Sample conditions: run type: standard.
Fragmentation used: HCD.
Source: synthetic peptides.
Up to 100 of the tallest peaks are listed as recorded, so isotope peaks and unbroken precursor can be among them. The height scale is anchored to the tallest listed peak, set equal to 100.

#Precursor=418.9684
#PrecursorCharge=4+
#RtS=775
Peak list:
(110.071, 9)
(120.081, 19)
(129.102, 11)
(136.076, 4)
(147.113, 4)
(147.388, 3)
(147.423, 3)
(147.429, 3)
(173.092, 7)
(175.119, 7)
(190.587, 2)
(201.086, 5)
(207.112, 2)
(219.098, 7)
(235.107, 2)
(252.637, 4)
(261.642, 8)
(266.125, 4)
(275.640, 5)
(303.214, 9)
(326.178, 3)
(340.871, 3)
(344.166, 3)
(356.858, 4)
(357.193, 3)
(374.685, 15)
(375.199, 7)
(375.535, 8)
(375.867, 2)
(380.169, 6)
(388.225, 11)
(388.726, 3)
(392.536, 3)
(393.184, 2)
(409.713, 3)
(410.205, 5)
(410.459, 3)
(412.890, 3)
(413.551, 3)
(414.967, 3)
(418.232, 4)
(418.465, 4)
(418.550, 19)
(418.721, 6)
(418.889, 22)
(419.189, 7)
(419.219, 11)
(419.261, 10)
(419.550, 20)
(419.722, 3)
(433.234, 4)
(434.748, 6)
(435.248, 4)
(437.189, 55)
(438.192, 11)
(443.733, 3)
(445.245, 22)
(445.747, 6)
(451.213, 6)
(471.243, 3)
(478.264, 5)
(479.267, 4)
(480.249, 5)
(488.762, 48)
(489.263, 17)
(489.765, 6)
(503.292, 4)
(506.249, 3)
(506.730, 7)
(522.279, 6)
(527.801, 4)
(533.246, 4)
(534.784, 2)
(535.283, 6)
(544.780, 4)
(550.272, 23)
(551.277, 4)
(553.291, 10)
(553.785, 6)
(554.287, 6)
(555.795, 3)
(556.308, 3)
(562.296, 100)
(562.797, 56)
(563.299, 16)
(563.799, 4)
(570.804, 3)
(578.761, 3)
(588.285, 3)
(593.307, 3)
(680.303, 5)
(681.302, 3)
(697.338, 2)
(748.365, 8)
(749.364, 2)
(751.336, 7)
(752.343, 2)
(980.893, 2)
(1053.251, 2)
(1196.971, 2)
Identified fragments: 110.071 is immonium H, 120.081 is immonium F, 173.092 is internal-AE-CO, 175.119 is y1, 190.587 is b3^2, 201.086 is internal-AE, 207.112 is internal-FS-CO, 219.098 is b4^2, 235.107 is internal-FS, 266.125 is b2, 275.640 is b5^2, 303.214 is y2, 326.178 is y9^3, 375.199 is y10^3, 375.535 is y10^3+i, 375.867 is y10^3+2i, 380.169 is b3, 388.225 is y7^2, 388.726 is y7^2+i, 412.890 is y11^3, 437.189 is b4, 438.192 is b4+i, 445.245 is y8^2, 445.747 is y8^2+i, 480.249 is y9-NH3^2, 488.762 is y9^2, 489.263 is y9^2+i, 489.765 is y9^2+2i, 503.292 is y4, 522.279 is a5, 533.246 is b5-NH3, 550.272 is b5, 551.277 is b5+i, 553.291 is y10-H2O^2, 553.785 is y10-NH3^2, 554.287 is y10-NH3^2+i, 562.296 is y10^2, 562.797 is y10^2+i, 563.299 is y10^2+2i, 563.799 is y10^2+3i, 697.338 is b6
Possible sequences:
1. HQNGIFSNGSKAEKR, 99%
Mods: none
Elemental formula: C70H113N25O23
Calculated monoisotopic mass: 1671.8441 Da
Share of listed intensity explained: 63%
Observed mass: 1671.844 Da
Stretches of unproven order: H1-Q2, G9-K11, A12-E13